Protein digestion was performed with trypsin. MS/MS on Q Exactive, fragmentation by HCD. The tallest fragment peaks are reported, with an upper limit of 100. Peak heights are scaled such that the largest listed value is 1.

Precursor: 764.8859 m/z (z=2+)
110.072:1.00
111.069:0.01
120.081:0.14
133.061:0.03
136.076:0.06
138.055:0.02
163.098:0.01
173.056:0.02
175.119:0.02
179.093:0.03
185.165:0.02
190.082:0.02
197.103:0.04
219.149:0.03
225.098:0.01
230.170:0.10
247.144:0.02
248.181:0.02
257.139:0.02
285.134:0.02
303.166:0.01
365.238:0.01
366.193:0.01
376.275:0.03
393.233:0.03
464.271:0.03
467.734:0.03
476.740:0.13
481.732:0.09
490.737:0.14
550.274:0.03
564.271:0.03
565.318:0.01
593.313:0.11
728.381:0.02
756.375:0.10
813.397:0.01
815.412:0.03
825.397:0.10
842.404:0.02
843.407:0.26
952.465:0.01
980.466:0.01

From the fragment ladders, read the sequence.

Precursor at m/z 764.8859 and 2+, hence neutral mass 1527.757 Da.

y ions, from the C-terminus, starting at water plus a proton (19.018):
y1 133.061: +114.043 = N
y2 190.082: +57.021 = G
y3 303.166: +113.084 = L/I
MH+ minus the last y ion: 1225.60 = unidentified residues

Series: b; read from: N-terminus; start: a proton (1.007):
b1 393.233: +392.226 = Y with the terminal +229.16
b2 464.271: +71.038 = A
b3 593.313: +129.042 = E
b4 756.375: +163.062 = Y
b5 843.407: +87.032 = S
b6 980.466: +137.059 = H

Joining the ladders at b 980.466 and y 303.166: 246.14 = tentatively F + V, order unknown

Putting the steps together: (tmt)-YAEYSH{246.14}LGN. This is not a full sequence. I and L are not distinguished.

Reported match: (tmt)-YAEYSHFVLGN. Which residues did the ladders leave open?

246.14 Da is FV, whose residues add up to 246.137.
Total: 1527.756 Da calculated, 1527.757 Da from the precursor.

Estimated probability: 0.99
Peak assignments: 110.072 -> H immonium; 120.081 -> F immonium; 133.061 -> y1; 136.076 -> Y immonium; 173.056 -> y2-NH3; 190.082 -> y2; 197.103 -> int(SH-CO); 219.149 -> int(FV-CO); 225.098 -> int(SH); 230.170 -> cleaved tag; 247.144 -> int(FV); 257.139 -> int(HF-CO); 285.134 -> int(HF); 303.166 -> y3; 365.238 -> a1; 393.233 -> b1; 464.271 -> b2; 481.732 -> b6-H2O²⁺; 490.737 -> b6²⁺; 564.271 -> b7²⁺; 565.318 -> a3; 593.313 -> b3; 728.381 -> a4; 756.375 -> b4; 815.412 -> a5; 825.397 -> b5-H2O; 843.407 -> b5; 952.465 -> a6; 980.466 -> b6